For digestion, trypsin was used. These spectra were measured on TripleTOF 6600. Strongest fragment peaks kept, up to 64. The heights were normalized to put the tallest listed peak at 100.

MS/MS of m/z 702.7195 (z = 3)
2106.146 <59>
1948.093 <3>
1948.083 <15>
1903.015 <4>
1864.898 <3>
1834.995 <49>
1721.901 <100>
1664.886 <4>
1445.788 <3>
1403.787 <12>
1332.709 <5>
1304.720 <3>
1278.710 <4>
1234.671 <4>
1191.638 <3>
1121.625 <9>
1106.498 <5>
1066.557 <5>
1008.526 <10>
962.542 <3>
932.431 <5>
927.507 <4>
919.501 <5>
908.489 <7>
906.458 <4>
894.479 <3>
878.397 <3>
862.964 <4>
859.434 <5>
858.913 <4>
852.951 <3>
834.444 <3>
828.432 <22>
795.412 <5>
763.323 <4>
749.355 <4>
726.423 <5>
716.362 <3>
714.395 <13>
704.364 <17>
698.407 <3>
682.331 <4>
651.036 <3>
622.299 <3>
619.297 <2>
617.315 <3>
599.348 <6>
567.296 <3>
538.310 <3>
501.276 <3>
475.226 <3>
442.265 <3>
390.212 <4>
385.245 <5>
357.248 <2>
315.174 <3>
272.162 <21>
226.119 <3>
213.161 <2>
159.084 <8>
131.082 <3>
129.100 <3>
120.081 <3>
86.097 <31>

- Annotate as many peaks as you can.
  390.21 -> y3, 714.40 -> y6, 828.43 -> y7, 927.51 -> y8, 1664.89 -> y14, 1721.90 -> y15, 1835.00 -> y16, 1948.08 -> y17, 272.16 -> b3, 385.25 -> b4, 442.27 -> b5, 726.42 -> b7, 1066.56 -> b10, 1278.71 -> b12, 1903.02 -> b17, 852.95 -> y15-NH3^2, 131.08 -> a2, 357.25 -> a4, 2106.15 -> p, 213.16 -> internal-LV, 226.12 -> internal-PQ, 86.10 -> imm. L/I

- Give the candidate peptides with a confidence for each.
  * SALLGQRPQDLVNPQVWKG: near certain, 99%

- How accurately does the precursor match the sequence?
  By calculation the m/z is 702.7200, which means an error of -0.7 ppm.

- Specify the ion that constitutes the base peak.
  The peak at m/z 1721.901 is the ion y15, which here means the last 15 residues (GQRPQDLVNPQVWKG), charge 1+.

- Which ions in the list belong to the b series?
  b3, b4, b5, b7, b10, b12 and b17.

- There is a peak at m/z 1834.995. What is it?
  It is y16 at m/z 1834.995: the last 16 residues (LGQRPQDLVNPQVWKG), charge 1+.